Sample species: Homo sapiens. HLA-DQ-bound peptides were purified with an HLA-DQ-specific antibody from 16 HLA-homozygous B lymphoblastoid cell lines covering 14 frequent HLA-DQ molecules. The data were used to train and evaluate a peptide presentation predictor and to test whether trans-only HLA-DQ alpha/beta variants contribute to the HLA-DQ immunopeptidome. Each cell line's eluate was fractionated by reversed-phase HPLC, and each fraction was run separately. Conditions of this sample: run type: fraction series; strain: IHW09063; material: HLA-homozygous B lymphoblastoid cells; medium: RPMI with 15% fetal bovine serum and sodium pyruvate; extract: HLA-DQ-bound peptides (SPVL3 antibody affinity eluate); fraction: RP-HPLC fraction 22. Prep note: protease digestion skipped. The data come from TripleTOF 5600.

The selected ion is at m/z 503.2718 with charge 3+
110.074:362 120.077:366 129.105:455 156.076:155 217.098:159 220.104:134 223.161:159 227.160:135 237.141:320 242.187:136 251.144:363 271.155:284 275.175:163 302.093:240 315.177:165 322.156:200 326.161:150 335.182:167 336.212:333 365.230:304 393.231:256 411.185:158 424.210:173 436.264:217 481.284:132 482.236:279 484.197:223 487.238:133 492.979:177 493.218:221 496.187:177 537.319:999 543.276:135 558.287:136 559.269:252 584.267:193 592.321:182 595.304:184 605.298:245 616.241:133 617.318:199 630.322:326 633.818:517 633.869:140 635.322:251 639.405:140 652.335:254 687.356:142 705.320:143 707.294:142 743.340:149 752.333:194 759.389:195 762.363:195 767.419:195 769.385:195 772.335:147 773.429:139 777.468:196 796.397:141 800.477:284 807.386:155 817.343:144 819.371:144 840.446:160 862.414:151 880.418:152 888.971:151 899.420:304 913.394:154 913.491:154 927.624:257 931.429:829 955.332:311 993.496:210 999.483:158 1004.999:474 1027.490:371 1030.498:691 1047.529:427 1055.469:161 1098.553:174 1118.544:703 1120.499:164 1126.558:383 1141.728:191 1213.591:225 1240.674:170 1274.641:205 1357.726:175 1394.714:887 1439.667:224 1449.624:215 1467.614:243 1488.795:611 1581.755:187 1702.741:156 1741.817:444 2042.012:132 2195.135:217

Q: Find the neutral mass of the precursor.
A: M = (m/z − 1.00728) × 3 = 1506.794 Da.

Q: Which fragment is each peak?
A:
1394.714 y12+
931.429 y8+
1030.498 y9+
633.818 y11++
110.074 imm. H
630.322 y5+
993.496 b9+
759.389 y6+
584.267 y10++
913.394 y8-H2O+
242.187 b2+

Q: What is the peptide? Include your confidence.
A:
  IKVHVGDEDFVHL, 99%